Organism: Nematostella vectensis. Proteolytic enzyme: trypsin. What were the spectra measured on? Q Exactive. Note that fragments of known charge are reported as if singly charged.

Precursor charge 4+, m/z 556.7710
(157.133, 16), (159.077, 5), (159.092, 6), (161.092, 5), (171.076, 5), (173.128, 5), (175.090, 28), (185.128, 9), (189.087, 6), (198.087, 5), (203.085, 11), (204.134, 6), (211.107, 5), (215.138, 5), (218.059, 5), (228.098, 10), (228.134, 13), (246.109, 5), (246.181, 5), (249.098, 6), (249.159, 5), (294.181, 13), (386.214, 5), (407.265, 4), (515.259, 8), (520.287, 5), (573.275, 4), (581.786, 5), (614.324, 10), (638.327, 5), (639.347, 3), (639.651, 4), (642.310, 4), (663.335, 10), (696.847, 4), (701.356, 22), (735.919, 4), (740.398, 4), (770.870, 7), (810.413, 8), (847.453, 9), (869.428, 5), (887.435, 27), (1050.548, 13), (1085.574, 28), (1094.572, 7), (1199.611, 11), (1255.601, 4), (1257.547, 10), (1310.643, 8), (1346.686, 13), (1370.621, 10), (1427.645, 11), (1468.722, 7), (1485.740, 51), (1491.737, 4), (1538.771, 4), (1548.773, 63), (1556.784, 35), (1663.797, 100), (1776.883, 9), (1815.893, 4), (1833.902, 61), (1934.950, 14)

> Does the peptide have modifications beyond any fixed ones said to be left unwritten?
Reportable modification: yes; carbamidomethylation on C16.

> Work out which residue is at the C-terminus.
K = lysine.

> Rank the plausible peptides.
MASTGIDGYRPQHGSC(+57.02)VIFK
Confidence: almost certain, 99%

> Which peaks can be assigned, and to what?
294.181 (y2) | 407.265 (y3) | 204.134 (y3^2+) | 810.413 (y7) | 1491.737 (y12) | 1548.773 (y13) | 1663.797 (y14) | 1776.883 (y15) | 1833.902 (y16) | 1934.950 (y17) | 203.085 (b2) | 1815.893 (y16-H2O) | 175.090 (a2) | 159.077 (AS internal) | 161.092 (ST-CO internal) | 171.076 (ST-H2O internal) | 189.087 (ST internal) | 228.098 (STG-H2O internal) | 246.109 (STG internal)